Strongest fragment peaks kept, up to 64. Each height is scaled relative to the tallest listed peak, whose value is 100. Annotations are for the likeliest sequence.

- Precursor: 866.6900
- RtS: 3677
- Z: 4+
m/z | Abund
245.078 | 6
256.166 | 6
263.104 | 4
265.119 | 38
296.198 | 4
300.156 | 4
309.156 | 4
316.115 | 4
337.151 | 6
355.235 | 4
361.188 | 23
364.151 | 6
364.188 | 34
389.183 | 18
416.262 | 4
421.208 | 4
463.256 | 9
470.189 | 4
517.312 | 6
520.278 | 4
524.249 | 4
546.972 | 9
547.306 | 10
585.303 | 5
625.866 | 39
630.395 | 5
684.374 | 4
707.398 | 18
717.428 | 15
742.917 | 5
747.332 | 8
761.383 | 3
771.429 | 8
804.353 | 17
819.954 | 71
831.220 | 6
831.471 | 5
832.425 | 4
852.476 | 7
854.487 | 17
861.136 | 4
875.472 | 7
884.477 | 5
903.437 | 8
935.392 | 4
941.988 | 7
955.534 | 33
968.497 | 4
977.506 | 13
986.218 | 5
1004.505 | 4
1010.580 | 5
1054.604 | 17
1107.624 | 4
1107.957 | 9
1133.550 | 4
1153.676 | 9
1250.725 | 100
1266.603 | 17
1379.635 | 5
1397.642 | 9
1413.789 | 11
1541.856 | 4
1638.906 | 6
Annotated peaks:
* 416.262 = y4
* 517.312 = y5 +T
* 630.395 = y6 +L
* 717.428 = y7 +S
* 854.487 = y8 +H
* 955.534 = y9 +T
* 1054.604 = y10 +V
* 1153.676 = y11 +V
* 1250.725 = y12 +P
* 625.866 = y12²⁺
* 1413.789 = y13 +Y
* 707.398 = y13²⁺
* 742.917 = y14²⁺ +A
* 1541.856 = y15 +G
* 771.429 = y15²⁺
* 1638.906 = y16 +P
* 819.954 = y16²⁺
* 546.972 = y16³⁺
* 884.477 = y17²⁺ +E
* 941.988 = y18²⁺ +D
* 977.506 = y19²⁺ +A
* 265.119 = b2 +TY
* 364.188 = b3 +V
* 463.256 = b4 +V
* 520.278 = b5 +G
* 761.383 = b8 +PGS
* 832.425 = b9 +A
* 1004.505 = b11 +AT
* 1266.603 = b13 +FD
* 1397.642 = b14 +M
* 875.472 = y17-H2O²⁺
* 968.497 = y19-H2O²⁺
* 1379.635 = b14-H2O
* 245.078 = int(DE)
* 256.166 = int(VVG)
* 263.104 = int(FD)
* 296.198 = int(PVV)
* 300.156 = int(IAD)
* 316.115 = int(ADE)
* 364.151 = int(TFD)
* 389.183 = int(PGAY)
* 585.303 = int(PGAYPV)
* 547.306 = y16³⁺ M+1
Suggested sequence: TYVVGPGSAATFDMIADEPGAYPVVTHSLTGALR, 99%
Formula: C155H239N39O49S
Calculated mass: 3462.7130 Da
Backbone bonds with an ion: 25 of 33
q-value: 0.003
Protein: Copper-containing nitrite reductase (nirK, A0A0S4KZR4)
Protein positions: 257-290
Protein's organism: Candidatus Nitrospira
Neutral mass: 3462.731 Da
Peptide ends: one end was not made by the enzyme
Residues the ladder does not order: T1-Y2, P6-S8, A10-T11, F12-D13, G31-R34

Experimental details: The sample analysed here came from Candidatus Nitrospira inopinata. The sample was digested using trypsin. The peptide ions were fragmented by HCD; the mass spectrometer was Q Exactive HF.